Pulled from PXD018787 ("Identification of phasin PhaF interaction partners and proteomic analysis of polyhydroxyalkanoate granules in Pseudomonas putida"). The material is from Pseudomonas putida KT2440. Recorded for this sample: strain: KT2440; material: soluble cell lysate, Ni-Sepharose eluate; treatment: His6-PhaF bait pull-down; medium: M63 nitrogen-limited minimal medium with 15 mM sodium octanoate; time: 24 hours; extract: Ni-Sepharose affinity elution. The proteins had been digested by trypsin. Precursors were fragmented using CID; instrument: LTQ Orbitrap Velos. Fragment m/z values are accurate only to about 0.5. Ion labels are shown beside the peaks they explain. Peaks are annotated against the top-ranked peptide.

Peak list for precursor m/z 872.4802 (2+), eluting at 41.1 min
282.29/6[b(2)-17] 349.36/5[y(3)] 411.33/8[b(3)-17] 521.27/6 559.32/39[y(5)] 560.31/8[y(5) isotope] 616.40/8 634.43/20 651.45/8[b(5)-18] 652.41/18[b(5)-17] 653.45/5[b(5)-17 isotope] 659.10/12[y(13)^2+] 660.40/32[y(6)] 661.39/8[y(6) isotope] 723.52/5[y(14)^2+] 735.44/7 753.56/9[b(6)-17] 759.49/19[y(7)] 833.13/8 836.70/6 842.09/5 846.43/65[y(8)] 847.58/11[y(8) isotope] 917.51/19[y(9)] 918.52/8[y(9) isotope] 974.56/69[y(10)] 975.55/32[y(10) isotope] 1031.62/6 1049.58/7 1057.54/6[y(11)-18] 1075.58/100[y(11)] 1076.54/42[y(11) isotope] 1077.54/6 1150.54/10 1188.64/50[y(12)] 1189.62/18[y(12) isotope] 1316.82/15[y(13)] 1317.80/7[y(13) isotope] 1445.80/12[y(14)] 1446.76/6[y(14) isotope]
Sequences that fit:
1. [+57.0215]-QIEKLTGASVTPISSR - 0.50
2. QIE[+57.0215]KLTGASVTPISSR - 0.05